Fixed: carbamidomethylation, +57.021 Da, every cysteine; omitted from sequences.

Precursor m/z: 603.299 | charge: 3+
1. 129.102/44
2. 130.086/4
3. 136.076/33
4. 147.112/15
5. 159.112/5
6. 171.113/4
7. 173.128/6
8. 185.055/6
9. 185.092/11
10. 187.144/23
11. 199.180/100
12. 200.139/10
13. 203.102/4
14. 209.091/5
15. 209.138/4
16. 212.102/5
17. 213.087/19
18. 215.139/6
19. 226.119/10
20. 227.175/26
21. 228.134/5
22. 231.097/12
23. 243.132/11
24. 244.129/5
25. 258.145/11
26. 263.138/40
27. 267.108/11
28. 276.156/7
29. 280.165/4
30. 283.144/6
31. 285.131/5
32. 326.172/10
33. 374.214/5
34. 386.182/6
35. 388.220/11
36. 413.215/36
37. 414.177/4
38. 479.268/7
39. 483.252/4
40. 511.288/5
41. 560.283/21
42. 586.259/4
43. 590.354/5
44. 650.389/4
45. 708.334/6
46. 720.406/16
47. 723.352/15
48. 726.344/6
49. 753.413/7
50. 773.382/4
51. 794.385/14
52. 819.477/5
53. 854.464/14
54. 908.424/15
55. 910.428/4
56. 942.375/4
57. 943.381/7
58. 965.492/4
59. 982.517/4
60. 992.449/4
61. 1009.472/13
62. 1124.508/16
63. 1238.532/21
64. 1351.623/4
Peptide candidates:
  LIETLNDTNAYFHEK: 0.99
Modifications: none
Theoretical neutral mass: 1806.8788 Da
From protein: Alpha-1,4 glucan phosphorylase (TGGT1_310670, S7UT34)
Location: 106-120
Protein's organism: Toxoplasma gondii
Measured neutral mass: 1806.875 Da
Order taken from the database: E3-T4
Peaks accounted for: 129.10 (y1-H2O) | 130.09 (y1-NH3) | 136.08 (immonium Y) | 147.11 (y1) | 187.14 (internal TL-CO) | 199.18 (a2) | 200.14 (internal LN-CO) | 203.10 (internal ET-CO) | 213.09 (internal ET-H2O) | 215.14 (internal TL) | 227.18 (b2) | 228.13 (internal LN) | 231.10 (internal ET) | 243.13 (internal IE) | 258.15 (y2-H2O) | 267.11 (internal HE) | 276.16 (y2) | 413.22 (y3) | 414.18 (internal FHE) | 560.28 (y4) | 723.35 (y5) | 794.39 (y6) | 908.42 (y7) | 992.45 (y8-NH3) | 1009.47 (y8) | 1124.51 (y9) | 1238.53 (y10) | 1351.62 (y11)

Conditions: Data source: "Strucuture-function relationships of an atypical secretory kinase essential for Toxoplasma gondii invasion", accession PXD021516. Organism: Toxoplasma gondii GT1. The protease here was trypsin. The mass spectrometer was Q Exactive Plus.